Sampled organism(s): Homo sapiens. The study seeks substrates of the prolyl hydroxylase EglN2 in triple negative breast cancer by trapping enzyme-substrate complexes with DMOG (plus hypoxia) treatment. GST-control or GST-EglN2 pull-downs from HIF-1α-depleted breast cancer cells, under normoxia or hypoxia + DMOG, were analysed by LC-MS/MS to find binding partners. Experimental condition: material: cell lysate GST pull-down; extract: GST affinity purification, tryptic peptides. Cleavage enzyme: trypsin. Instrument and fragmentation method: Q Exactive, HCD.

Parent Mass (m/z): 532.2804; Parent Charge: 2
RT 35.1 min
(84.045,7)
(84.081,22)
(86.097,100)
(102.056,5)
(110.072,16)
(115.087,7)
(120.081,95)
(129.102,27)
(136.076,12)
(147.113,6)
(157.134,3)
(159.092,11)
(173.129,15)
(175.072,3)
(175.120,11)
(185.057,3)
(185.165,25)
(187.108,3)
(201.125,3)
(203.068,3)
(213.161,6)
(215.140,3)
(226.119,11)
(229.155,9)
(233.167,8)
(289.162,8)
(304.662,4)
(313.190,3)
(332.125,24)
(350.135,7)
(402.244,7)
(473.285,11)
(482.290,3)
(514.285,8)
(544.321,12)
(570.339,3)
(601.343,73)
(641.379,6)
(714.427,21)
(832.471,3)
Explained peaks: y1 at 175.12, y3 at 289.16, y4 at 402.24, y5 at 473.29, y6 at 544.32, y7 at 601.34, y8 at 714.43, b2 at 203.07, b3 at 350.14, b2-H2O at 185.06, b3-H2O at 332.13, a2 at 175.07, int LGAA at 313.19, immonium L/I at 86.10, immonium F at 120.08
Candidate sequences:
1) DSFLGAALGGR - confident
Molecular formula: C46H74N14O15
Theoretical neutral mass: 1062.5458 Da
Mass error: +0.4 ppm
Intensity explained: 63%
Source protein: Prolyl hydroxylase EGLN2 (EGLN2, Q96KS0)
Residues: 195-205
Protein's organism: Homo sapiens
Neutral mass: 1062.546 Da